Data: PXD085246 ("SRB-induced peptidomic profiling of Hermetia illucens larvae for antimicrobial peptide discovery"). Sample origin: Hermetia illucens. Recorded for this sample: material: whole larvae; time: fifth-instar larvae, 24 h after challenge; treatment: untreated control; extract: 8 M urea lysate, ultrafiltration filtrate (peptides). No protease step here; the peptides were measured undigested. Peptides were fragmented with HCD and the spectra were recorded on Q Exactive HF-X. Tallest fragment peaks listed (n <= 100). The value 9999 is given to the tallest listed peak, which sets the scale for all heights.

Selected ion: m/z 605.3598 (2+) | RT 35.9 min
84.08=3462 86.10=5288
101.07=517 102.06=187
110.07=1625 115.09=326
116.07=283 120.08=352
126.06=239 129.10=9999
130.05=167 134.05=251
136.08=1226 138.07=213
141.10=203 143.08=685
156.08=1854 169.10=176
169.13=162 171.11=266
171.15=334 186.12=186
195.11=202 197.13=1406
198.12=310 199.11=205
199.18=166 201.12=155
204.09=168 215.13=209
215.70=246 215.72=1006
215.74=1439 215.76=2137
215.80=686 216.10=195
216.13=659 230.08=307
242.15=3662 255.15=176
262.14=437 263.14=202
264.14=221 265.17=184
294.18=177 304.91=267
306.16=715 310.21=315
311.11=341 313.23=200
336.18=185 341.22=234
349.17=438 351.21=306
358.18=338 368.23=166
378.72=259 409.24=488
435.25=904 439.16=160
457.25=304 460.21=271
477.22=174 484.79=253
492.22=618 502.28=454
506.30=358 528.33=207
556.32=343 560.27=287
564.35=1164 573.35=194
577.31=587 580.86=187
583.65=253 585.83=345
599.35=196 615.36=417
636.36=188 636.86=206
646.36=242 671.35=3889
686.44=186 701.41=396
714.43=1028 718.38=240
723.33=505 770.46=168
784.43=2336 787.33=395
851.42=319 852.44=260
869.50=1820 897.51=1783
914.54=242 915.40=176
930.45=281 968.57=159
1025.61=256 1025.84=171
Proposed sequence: AAVVPAHPVLVH, 99%
Mods: none
Calculated monoisotopic mass: 1208.7030 Da
Error: +1.7 ppm
Explained intensity: 31%
Bond coverage: 8 of 11
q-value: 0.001
Measured neutral mass: 1208.705 Da
Order taken from the database: P5-A6, P8-V9
Annotated peaks: 86.10 (immonium L/I) | 110.07 (immonium H) | 115.09 (a2) | 138.07 (y1-18) | 143.08 (b2) | 156.08 (y1) | 242.15 (b3) | 255.15 (y2) | 306.16 (PAH internal) | 310.21 (PVL internal) | 313.23 (a4) | 341.22 (b4) | 351.21 (y6(2+)) | 368.23 (y3) | 435.25 (y8(2+)) | 484.79 (y9(2+)) | 502.28 (PAHPV internal) | 564.35 (y5) | 615.36 (PAHPVL internal) | 646.36 (b7) | 701.41 (y6) | 869.50 (y8) | 968.57 (y9)
Likely co-fragmented peptide: SNRVVDLIKYM(ox)QSKD (3+), giving 134.05 (y1) | 262.14 (y2) | 349.17 (y3) | 358.18 (b3) | 457.25 (b4) | 556.32 (b5) | 671.35 (b6) | 784.43 (b7) | 787.33 (y6) | 897.51 (b8) | 1025.61 (b9)